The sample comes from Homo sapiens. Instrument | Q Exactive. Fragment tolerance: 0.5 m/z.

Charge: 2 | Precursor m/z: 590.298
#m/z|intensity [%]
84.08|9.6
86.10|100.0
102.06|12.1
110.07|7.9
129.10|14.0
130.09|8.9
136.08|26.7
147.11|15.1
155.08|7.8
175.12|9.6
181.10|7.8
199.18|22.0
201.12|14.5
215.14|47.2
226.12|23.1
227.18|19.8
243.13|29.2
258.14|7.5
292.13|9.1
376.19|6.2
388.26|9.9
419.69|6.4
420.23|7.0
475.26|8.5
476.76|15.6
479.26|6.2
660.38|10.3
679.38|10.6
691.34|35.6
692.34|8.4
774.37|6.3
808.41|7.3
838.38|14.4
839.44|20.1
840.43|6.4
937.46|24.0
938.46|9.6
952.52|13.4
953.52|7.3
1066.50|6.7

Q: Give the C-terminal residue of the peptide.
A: Lysine, i.e. K.

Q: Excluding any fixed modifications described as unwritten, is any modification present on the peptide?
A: No modification to report.

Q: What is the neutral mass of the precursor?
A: That works out to 1178.581 Da: (m/z − 1.00728) × 2.

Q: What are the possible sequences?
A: LEEEYQIQK (90%)

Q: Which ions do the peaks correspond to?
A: 129.10 y1-H2O, 136.08 Y immonium, 147.11 y1, 215.14 a2, 226.12 b2-NH3, 243.13 b2, 258.14 y2-NH3, 388.26 y3, 679.38 y5, 774.37 b6-H2O, 808.41 y6, 937.46 y7, 938.46 y7 isotope, 1066.50 y8

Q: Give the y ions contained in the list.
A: y1, y3, y5, y6, y7 and y8.

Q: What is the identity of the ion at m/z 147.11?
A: The identity of the m/z 147.11 peak is y1: the last residue (K), charge 1+.

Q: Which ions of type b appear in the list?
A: b2.